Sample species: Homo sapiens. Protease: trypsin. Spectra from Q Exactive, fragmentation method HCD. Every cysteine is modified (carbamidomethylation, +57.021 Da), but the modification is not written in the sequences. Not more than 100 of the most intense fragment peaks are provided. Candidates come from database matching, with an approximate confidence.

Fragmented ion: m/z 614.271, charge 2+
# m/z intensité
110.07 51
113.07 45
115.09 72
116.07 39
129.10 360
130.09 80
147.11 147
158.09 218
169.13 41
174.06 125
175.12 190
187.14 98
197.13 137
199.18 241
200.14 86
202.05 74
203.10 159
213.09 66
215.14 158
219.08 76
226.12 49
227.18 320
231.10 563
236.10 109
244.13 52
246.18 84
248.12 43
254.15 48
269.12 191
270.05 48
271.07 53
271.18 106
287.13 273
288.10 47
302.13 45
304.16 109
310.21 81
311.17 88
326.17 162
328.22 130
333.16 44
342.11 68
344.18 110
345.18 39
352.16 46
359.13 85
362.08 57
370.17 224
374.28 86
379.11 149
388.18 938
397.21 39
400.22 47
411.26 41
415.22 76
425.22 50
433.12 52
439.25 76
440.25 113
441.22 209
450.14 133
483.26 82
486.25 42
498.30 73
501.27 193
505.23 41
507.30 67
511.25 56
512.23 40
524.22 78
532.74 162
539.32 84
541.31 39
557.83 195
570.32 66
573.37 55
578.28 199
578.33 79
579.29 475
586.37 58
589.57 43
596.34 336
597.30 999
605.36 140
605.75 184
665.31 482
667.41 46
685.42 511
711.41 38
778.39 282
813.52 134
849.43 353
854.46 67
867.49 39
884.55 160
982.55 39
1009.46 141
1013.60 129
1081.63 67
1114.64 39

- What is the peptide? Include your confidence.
  W[+31.9898]CALSHHER (90%)

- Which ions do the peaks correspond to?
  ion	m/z
y5+	665.31
y7+	849.43
y6+	778.39
y2-NH3+	287.13
y1-NH3+	158.09
y3+	441.22
y4+	578.28
y1+	175.12
p-NH3++	605.75
b2+	379.11
y8+	1009.46
b3+	450.14
y2+	304.16
Imm-H	110.07
y7++	425.22
y5++	333.16
y8++	505.23

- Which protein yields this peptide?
  Serotransferrin (TF, P02787), residues 363 to 371.

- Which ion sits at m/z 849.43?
  mz=849.43; ion=y7+; description=the last 7 residues (ALSHHER), charge 1+